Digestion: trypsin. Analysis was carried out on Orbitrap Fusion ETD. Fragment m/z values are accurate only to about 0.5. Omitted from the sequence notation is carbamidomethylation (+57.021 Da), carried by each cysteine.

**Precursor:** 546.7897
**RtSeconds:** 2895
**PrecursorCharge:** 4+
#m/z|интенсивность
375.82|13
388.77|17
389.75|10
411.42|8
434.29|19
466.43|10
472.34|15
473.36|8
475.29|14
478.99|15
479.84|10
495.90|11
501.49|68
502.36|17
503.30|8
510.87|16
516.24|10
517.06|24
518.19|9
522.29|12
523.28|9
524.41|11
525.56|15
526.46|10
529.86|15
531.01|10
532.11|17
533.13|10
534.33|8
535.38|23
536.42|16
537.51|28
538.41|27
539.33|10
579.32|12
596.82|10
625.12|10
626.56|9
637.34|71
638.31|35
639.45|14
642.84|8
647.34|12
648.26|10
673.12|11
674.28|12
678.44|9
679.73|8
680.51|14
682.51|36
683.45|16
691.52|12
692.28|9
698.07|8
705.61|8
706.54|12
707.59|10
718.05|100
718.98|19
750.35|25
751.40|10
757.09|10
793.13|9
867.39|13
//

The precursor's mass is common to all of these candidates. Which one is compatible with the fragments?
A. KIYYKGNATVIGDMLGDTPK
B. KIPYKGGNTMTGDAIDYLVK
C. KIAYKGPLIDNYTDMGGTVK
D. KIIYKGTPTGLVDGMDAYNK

B; KIPYKGGNTMTGDAIDYLVK.

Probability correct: 99%
Ion assignments:
522.29,y4
637.34,y5
638.31,y5 iso1
682.51,b13++
718.05,b14++
750.35,y6
751.40,y6 iso1